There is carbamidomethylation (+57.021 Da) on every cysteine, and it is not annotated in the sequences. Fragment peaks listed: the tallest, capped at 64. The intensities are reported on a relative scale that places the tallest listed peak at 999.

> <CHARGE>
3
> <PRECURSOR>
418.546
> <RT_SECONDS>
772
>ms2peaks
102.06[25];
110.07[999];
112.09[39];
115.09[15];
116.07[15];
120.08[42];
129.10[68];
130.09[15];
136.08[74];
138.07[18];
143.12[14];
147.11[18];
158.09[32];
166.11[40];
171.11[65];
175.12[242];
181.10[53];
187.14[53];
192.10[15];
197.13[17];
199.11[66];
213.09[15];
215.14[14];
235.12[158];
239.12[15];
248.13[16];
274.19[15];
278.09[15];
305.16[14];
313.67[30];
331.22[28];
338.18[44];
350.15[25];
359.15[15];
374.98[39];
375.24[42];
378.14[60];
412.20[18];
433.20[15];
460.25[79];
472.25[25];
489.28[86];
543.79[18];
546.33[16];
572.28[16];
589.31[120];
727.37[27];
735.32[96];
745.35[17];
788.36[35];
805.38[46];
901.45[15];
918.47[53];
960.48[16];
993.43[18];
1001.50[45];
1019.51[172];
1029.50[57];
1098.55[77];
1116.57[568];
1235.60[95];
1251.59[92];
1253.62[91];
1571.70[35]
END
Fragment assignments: 175.12 [y1] | 331.22 [y2] | 166.11 [y2²⁺] | 589.31 [y4] | 805.38 [y6] | 918.47 [y7] | 1019.51 [y8] | 1116.57 [y9] | 235.12 [b2] | 158.09 [y1-NH3] | 572.28 [y4-NH3] | 788.36 [y6-NH3] | 1001.50 [y8-H2O] | 1098.55 [y9-H2O] | 1253.62 [precursor] | 171.11 [int PT-CO] | 181.10 [int PT-H2O] | 187.14 [int TI-CO] | 197.13 [int TI-H2O] | 199.11 [int PT] | 215.14 [int TI] | 102.06 [imm(E)] | 110.07 [imm(H)] | 112.09 [imm(R-NH3)]
Candidate: HPTITDEERR, probability 99%
Modified residues: none; Calculated monoisotopic mass: 1252.6160 Da; Intensity explained: 69%; Residues whose order the peaks leave open: T5-D6

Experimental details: The sample was obtained from Mus musculus. Digestion of the proteins employed trypsin. MS instrument: Q Exactive HF.